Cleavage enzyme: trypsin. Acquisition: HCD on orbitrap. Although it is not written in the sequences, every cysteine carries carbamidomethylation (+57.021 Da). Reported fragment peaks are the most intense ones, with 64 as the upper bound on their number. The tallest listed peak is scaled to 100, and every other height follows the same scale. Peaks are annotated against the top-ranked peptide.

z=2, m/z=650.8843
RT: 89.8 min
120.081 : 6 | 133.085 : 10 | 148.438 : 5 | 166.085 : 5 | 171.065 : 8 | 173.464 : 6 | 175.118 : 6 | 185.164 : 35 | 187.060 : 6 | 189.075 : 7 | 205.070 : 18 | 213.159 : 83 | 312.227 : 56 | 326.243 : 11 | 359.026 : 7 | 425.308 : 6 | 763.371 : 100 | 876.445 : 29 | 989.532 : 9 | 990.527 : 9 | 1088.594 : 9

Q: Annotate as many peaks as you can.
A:
- 175.118: y1 +R
- 763.371: y6
- 876.445: y7 +I
- 989.532: y8 +I
- 1088.594: y9 +V
- 213.159: b2 +VL
- 312.227: b3 +V
- 425.308: b4 +I
- 185.164: a2
- 326.243: LVI internal
- 120.081: immonium F
- 990.527: y8 M+1

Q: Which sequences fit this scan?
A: VLVIIPTFNER - confident